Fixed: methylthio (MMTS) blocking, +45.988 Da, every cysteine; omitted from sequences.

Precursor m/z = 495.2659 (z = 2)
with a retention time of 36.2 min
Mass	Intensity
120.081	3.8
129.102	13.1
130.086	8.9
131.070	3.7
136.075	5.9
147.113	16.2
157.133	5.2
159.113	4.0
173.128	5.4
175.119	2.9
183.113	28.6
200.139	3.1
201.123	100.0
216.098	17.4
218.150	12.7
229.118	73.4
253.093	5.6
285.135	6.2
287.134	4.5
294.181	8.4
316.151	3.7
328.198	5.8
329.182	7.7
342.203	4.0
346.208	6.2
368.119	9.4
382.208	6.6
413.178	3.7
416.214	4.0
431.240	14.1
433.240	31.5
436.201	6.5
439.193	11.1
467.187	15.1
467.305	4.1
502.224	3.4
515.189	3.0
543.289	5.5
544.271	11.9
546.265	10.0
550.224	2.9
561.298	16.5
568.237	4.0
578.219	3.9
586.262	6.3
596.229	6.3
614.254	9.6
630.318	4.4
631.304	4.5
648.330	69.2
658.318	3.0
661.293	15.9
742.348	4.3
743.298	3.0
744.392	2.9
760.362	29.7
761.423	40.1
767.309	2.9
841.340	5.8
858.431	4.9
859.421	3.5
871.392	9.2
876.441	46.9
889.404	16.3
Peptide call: LDLSQSQAK, high, 99%
Matched intensity: 59%
Cleavages seen: 8 of 8
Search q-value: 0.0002
From protein: Uncharacterized protein (AXG93_2891s1480, A0A176WNF6)
Position in protein: 155-163
Species: Marchantia polymorpha
Measured neutral mass: 988.517 Da
Stretches of unproven order: none
Matched peaks: 129.102 is y1-H2O+, 130.086 is y1-NH3+, 147.113 is y1+, 200.139 is y2-H2O+, 201.123 is a2+, 216.098 is int(SQ), 218.150 is y2+, 229.118 is b2+, 287.134 is int(SQA), 316.151 is int(DLS), 328.198 is y3-H2O+, 329.182 is y3-NH3+, 342.203 is b3+, 346.208 is y3+, 416.214 is y4-NH3+, 433.240 is y4+, 543.289 is y5-H2O+, 544.271 is y5-NH3+, 561.298 is y5+, 630.318 is y6-H2O+, 631.304 is y6-NH3+, 648.330 is y6+, 744.392 is y7-NH3+, 858.431 is y8-H2O+, 859.421 is y8-NH3+, 876.441 is y8+
Further peaks fit a co-eluting peptide: VEVDDHFK, charge 2, m/z 494.74; its peaks: 294.181 is y2+, 431.240 is y3+, 546.265 is y4+, 661.293 is y5+, 760.362 is y6+, 889.404 is y7+

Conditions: Sample source (organism): Marchantia polymorpha. Digestion: trypsin. Mass spectrometer Orbitrap Exploris 480, fragmentation HCD.